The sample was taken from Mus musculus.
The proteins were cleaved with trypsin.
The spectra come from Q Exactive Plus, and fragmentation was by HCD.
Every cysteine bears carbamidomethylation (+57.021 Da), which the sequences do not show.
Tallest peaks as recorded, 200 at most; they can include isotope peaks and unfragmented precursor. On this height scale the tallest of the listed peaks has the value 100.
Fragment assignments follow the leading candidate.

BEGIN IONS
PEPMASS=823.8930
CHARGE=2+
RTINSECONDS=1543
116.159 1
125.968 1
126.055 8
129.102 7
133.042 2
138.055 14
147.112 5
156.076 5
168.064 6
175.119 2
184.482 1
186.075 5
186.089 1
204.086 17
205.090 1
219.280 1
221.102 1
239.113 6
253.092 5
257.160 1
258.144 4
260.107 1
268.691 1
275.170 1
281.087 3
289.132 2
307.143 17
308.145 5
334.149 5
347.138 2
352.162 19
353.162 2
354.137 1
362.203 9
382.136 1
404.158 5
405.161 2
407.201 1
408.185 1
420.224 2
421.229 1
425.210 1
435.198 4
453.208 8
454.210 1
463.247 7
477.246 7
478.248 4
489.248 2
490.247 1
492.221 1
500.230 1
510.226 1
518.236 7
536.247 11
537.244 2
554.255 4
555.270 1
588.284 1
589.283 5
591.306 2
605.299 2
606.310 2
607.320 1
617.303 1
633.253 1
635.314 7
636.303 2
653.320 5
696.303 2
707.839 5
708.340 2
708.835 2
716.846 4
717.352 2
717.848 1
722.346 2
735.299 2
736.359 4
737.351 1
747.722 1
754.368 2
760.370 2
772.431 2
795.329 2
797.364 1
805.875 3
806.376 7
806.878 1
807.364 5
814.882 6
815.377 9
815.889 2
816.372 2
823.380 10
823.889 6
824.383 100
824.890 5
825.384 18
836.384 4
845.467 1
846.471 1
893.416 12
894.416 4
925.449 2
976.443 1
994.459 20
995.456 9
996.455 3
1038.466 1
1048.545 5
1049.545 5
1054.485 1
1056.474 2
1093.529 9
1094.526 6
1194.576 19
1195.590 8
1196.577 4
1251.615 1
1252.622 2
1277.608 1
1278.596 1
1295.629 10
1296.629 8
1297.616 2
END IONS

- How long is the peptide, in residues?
  Peptide length = 15 residues.

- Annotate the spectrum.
  129.102 is y1-H2O, 147.112 is y1, 221.102 is int. HT-H2O, 239.113 is int. HT, 253.092 is int. DH, 257.160 is y2-H2O, 258.144 is y2-NH3, 260.107 is int. MQ, 275.170 is y2, 334.149 is b3-H2O, 352.162 is b3, 353.162 is b3 isotope, 354.137 is int. DHT, 362.203 is y3, 404.158 is int. TGNM, 405.161 is int. TGNM isotope, 425.210 is a4, 435.198 is b4-H2O, 453.208 is b4, 454.210 is b4 isotope, 463.247 is y4, 536.247 is b5-H2O, 554.255 is b5, 589.283 is y11-NH3++, 591.306 is y5, 635.314 is b6-H2O, 653.320 is b6, 707.839 is y13-H2O++, 708.340 is y13-H2O++ isotope, 716.846 is y13++, 717.352 is y13++ isotope, 717.848 is y13++ 2nd isotope, 722.346 is y6, 736.359 is b7-H2O, 754.368 is b7, 814.882 is p-H2O++, 815.377 is p-NH3++, 823.889 is p++, 836.384 is y7, 893.416 is y8, 894.416 is y8 isotope, 925.449 is b9, 976.443 is y9-H2O, 994.459 is y9, 995.456 is y9 isotope, 996.455 is y9 2nd isotope, 1038.466 is b10-H2O, 1056.474 is b10, 1093.529 is y10, 1094.526 is y10 isotope, 1194.576 is y11, 1277.608 is y12-H2O, 1278.596 is y12-NH3, 1295.629 is y12, 1296.629 is y12 isotope

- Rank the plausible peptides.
  VDHTTVTGNMQTSQK
Reliability: 0.99

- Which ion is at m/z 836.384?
  m/z 836.384 represents y7, namely the last 7 residues (NMQTSQK), charge 1+.

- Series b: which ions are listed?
  b3, b4, b5, b6, b7, b9 and b10.